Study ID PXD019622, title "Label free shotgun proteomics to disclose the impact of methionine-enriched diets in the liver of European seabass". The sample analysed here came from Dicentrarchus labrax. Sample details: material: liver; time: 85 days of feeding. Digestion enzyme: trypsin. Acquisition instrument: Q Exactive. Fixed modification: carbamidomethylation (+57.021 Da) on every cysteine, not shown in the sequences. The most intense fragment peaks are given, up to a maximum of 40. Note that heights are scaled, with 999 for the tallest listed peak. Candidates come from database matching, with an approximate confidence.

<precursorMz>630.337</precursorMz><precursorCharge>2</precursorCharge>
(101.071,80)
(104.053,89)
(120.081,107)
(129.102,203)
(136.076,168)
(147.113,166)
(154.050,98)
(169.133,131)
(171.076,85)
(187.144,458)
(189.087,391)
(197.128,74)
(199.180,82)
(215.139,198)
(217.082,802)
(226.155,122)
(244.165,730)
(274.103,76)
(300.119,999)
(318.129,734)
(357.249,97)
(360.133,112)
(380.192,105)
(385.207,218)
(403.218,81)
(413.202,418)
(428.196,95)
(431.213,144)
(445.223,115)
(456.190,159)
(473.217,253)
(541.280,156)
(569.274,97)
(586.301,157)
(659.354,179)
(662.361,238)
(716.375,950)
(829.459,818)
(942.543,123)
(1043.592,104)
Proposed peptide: SETIIGGMNLPK
Match probability: 0.99
Runners-up: none close
Theoretical neutral mass: 1258.6591 Da
Backbone bonds with an ion: 8 of 11
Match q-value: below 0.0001
Order not shown by the fragments: S1-E2, G7-N9
Fragment annotation: 104.053 (imm(M)), 129.102 (y1-H2O), 147.113 (y1), 187.144 (internal-TI-CO), 189.087 (a2), 197.128 (internal-TI-H2O), 215.139 (internal-TI), 217.082 (b2), 226.155 (y2-H2O), 244.165 (y2), 300.119 (b3-H2O), 318.129 (b3), 357.249 (y3), 360.133 (internal-GGMN), 403.218 (a4), 413.202 (b4-H2O), 431.213 (b4), 659.354 (y6), 716.375 (y7), 829.459 (y8), 942.543 (y9), 1043.592 (y10)